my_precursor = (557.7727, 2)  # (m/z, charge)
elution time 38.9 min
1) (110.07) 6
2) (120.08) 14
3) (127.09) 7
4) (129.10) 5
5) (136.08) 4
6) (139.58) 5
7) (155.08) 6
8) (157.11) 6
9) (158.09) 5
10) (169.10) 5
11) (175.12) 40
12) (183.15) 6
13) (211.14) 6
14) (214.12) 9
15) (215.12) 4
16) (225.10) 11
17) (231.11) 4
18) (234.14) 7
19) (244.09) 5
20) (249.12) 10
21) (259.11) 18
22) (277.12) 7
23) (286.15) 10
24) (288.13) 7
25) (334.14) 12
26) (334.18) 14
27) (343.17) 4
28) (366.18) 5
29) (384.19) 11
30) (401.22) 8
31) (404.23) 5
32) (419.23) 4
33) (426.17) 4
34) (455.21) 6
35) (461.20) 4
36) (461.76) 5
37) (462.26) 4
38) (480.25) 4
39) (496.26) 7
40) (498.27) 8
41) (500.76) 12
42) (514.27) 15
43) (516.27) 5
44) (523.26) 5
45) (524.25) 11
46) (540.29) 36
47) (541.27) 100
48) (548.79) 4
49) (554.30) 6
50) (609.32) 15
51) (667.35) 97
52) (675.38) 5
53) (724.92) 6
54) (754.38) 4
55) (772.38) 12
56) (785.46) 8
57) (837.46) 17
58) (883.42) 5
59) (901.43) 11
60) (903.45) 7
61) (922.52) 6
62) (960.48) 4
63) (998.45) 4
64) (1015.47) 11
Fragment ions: y2 +SK = 234.14; y4 +DI = 462.26; y5 +F = 609.32; y7 +EY = 901.43; y8 +N = 1015.47; b2 +VN = 214.12; y1-H2O = 129.10; y6-H2O = 754.38; y7-H2O = 883.42; y8-NH3 = 998.45; immonium F = 120.08; immonium Y = 136.08
Call: VNEYFDISK
Confidence: 0.90
Modified residues: none
Theoretical neutral mass: 1113.5342 Da
Precursor mass error: -3.0 ppm
Explained intensity: 13%
Protein's organism: Rattus norvegicus
Specificity: one end was not made by the enzyme

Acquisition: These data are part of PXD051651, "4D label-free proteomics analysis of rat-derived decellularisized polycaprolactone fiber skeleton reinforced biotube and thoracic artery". The sample is from Rattus norvegicus. Experimental condition: material: decellularized polycaprolactone fiber reinforced biotube. The protease used was trypsin. The instrument in this experiment was Orbitrap Fusion; ions were fragmented by HCD.